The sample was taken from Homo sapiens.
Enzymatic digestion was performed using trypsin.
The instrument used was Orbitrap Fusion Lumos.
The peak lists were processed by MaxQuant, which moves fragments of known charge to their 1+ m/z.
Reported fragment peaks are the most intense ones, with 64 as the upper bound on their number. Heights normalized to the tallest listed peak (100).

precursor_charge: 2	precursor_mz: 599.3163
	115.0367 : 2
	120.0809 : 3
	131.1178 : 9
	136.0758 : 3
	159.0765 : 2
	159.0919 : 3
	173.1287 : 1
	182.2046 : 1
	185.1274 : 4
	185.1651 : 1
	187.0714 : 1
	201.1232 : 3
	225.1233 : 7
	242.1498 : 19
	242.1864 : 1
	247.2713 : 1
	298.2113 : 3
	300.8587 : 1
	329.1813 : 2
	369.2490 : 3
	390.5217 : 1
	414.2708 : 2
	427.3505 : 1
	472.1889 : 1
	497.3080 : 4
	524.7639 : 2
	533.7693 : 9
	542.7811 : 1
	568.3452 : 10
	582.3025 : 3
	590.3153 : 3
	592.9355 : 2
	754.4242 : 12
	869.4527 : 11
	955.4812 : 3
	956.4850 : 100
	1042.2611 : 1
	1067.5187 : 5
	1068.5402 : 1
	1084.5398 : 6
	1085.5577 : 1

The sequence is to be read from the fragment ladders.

The precursor ion (m/z 599.3163, charge 2+) has a neutral mass of 1196.618 Da.

Here is the y series, read from the C-terminus and starting from water plus a proton (19.018):
y1 185.1274: +166.1096 = R(+10.01)
y2 298.2113: +113.0839 = L/I
y3 369.2490: +71.0377 = A
y4 497.3080: +128.0590 = Q
y5 568.3452: +71.0372 = A
y6 754.4242: +186.0790 = W
y7 869.4527: +115.0285 = D
y8 956.4850: +87.0323 = S
y9 1084.5398: +128.0548 = Q
From the final y ion to the full peptide (MH+): 113.09 = L/I

b series read N-terminus first; origin at a proton (1.007):
b2 242.1498: +241.1425 = a gap (could be L/I + Q, in either order)
b3 329.1813: +87.0315 = S

Assigned peptide IQSDWAQALR(+10.01), theoretical mass 1196.618 Da. Telling L from I takes more than these masses.

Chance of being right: 99%
Fragment ions: 185.1274 y1; 298.2113 y2; 369.2490 y3; 497.3080 y4; 568.3452 y5; 754.4242 y6; 869.4527 y7; 956.4850 y8; 1084.5398 y9; 242.1498 b2; 329.1813 b3; 1067.5187 y9-NH3; 533.7693 y9-H2O++; 225.1233 b2-NH3; 590.3153 p-H2O++; 159.0919 imm W